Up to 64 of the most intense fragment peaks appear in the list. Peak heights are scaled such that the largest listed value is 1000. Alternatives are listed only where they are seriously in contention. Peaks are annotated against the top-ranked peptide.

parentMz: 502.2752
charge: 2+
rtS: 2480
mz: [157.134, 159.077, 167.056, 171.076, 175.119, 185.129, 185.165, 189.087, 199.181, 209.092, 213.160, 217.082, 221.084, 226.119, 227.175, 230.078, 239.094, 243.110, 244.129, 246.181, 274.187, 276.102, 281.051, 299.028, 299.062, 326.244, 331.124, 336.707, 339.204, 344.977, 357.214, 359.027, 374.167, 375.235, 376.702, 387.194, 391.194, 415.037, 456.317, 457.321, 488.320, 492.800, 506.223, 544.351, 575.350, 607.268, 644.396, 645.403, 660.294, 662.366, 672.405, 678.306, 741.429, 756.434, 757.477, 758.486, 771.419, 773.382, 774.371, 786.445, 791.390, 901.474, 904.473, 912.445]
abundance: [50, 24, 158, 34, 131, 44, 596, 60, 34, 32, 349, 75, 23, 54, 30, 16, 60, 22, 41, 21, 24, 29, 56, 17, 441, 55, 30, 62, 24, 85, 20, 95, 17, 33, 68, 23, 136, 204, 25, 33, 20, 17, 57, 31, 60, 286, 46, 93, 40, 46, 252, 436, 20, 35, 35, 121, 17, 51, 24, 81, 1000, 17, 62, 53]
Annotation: 175.119 = y1 | 391.194 = y3 | 506.223 = y4 | 607.268 = y5 | 678.306 = y6 | 791.390 = y7 | 904.473 = y8 | 213.160 = b2 | 326.244 = b3 | 374.167 = y3-NH3 | 660.294 = y6-H2O | 773.382 = y7-H2O | 774.371 = y7-NH3 | 387.194 = y7-H2O++ | 185.165 = a2 | 157.134 = internal LA-CO | 185.129 = internal LA | 199.181 = internal IL-CO | 227.175 = internal IL
Suggested sequence: VILATDSER [99%]
Backbone bonds with an ion: 7 of 8; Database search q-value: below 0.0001; Observed mass: 1002.536 Da; Stretches of unproven order: S7-E8
Another precursor seems to contribute: TDNPSLTVR, charge 2, m/z 501.76; its peaks: 217.082 = b2 | 274.187 = y2 | 331.124 = b3 | 375.235 = y3 | 488.320 = y4 | 575.350 = y5 | 672.405 = y6 | 786.445 = y7 | 901.474 = y8

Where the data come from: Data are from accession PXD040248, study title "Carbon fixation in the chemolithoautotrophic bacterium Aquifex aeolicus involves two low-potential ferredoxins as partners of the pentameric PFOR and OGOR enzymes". The biological material was derived from Aquifex aeolicus. Sample conditions: strain: VF5; material: cells; medium: SME mineral medium with H2/CO2 and thiosulfate; time: late exponential phase; extract: soluble fraction. The digestion used trypsin. Fragment spectra were generated by HCD and measured on Q Exactive.